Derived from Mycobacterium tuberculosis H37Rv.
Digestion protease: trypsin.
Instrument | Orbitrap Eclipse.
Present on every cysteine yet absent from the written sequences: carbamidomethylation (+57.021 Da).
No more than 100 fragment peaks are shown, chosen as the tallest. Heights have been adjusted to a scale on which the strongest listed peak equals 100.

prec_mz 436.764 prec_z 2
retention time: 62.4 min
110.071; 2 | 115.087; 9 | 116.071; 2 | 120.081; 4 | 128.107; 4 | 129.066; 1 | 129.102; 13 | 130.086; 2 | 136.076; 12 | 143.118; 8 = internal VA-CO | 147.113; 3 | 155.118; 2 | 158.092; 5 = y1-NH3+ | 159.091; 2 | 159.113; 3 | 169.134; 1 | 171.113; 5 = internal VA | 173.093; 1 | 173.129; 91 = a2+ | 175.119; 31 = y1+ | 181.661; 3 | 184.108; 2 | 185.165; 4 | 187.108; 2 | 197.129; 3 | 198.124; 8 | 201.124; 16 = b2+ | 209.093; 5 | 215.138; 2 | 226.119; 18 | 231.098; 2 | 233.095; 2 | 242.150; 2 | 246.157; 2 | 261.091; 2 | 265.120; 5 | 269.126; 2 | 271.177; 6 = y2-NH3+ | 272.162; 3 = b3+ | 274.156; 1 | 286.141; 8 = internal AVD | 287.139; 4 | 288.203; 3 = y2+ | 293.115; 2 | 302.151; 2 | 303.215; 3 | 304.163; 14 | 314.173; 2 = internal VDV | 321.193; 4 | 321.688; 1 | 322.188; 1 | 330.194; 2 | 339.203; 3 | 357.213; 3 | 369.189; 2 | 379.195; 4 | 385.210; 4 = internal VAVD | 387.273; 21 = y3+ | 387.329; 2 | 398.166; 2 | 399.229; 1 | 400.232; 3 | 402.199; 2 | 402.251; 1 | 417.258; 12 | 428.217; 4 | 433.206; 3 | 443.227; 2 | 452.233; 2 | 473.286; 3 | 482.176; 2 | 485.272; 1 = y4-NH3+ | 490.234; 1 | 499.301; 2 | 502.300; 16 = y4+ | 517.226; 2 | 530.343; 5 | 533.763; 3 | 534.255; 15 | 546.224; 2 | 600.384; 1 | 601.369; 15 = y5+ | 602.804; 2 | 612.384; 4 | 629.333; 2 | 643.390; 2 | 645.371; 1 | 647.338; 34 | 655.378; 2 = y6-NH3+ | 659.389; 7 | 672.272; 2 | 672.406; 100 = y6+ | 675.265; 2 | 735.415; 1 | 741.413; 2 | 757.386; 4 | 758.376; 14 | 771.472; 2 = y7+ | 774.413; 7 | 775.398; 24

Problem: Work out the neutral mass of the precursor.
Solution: By the relation M = (m/z − 1.00728) × 2, M is 871.513 Da.

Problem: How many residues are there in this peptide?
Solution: 8 residues.

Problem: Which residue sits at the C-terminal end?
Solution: That is arginine (R).

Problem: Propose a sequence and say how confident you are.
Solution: {"TVAVDVLR": 0.99}
Probable second peptide in the scan: NKYEDEINKR [z=3] - y2+ = 303.215; y3+ = 417.258; y4+ = 530.343; y5+ = 659.389; y6+ = 774.413